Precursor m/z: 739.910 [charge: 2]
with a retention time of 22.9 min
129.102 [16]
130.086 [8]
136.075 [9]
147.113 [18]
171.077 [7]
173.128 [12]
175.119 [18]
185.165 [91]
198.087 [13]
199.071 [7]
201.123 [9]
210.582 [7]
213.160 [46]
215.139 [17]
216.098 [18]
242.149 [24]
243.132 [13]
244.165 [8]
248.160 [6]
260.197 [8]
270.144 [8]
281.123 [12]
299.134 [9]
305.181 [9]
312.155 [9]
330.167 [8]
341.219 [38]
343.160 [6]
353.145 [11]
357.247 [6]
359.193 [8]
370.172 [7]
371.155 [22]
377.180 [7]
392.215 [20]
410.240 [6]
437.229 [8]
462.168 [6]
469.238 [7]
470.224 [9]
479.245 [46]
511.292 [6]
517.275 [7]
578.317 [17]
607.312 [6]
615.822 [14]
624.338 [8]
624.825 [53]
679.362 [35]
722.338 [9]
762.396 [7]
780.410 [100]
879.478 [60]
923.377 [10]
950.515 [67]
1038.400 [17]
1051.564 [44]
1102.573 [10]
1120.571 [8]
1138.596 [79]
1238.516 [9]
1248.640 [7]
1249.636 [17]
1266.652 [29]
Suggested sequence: VIQSTAVTTVSSGTK
Certainty: high
PTMs: none | Formula: C62H111N17O24 | Calculated mass: 1477.7988 Da | Explained intensity: 74% | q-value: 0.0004 | From protein: Aminoacyl tRNA synthase complex-interacting multifunctional protein 1 (AIMP1, Q12904) | Residues: 96-110 | Precursor neutral mass: 1477.805 Da | Peptide ends: one end was not made by the enzyme
Identified fragments:
y(1)-H2O 129.10
y(1)-NH3 130.09
y(1) 147.11
int VT-CO 173.13
a(2) 185.17
int QS-H2O 198.09
int VT 201.12
b(2) 213.16
int QS 216.10
int IQ 242.15
y(2) 248.16
y(3) 305.18
b(3) 341.22
int STAV 359.19
y(4) 392.22
b(4)-H2O 410.24
y(5) 479.25
b(5)-H2O 511.29
y(11)-H2O++ 517.28
y(6) 578.32
y(13)-H2O++ 624.83
y(7) 679.36
y(8)-H2O 762.40
y(8) 780.41
y(9) 879.48
y(10) 950.52
y(11) 1051.56
y(12) 1138.60
y(13)-H2O 1248.64
y(13)-NH3 1249.64
y(13) 1266.65

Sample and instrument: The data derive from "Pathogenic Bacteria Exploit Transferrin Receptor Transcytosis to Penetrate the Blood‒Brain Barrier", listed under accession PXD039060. The sample is from Homo sapiens. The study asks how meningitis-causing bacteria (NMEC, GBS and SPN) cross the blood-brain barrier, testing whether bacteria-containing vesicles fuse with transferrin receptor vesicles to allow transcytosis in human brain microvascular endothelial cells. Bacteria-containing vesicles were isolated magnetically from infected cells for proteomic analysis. Conditions of this sample: strain: HBMEC (human brain microvascular endothelial cells). enzyme=trypsin. Spectra were acquired by HCD fragmentation; the instrument was Q Exactive HF.